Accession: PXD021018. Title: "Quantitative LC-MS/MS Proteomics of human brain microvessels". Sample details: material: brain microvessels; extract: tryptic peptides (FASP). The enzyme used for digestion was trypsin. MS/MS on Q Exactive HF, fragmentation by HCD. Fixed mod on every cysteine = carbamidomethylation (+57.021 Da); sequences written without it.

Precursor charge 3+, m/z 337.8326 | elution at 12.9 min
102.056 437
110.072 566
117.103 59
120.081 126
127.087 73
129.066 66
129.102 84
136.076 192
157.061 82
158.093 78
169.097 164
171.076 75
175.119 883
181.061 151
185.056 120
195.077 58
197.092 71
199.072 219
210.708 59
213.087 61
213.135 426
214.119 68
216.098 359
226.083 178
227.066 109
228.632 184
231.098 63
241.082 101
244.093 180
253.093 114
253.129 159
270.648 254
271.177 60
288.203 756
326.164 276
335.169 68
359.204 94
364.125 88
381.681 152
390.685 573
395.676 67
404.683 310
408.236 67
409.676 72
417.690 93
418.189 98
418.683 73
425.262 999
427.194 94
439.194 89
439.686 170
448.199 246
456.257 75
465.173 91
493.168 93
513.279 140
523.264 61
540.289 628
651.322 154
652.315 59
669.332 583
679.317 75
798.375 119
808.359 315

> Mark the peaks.
imm. E (102.056), imm. H (110.072), y1-NH3 (158.093), y1 (175.119), b2-NH3 (197.092), y3(2+) (213.135), b2 (214.119), int(NE-CO) (216.098), int(NE-H2O) (226.083), int(NE) (244.093), int(DH) (253.093), y4(2+) (270.648), y2-NH3 (271.177), y2 (288.203), y5-H2O(2+) (326.164), y5(2+) (335.169), y6-H2O(2+) (390.685), y3-NH3 (408.236), y3 (425.262), y7-NH3(2+) (448.199), y4-NH3 (523.264), y4 (540.289), y5-H2O (651.322), y5 (669.332), y6 (798.375)

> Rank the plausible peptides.
1. VNEEDHLR (99%)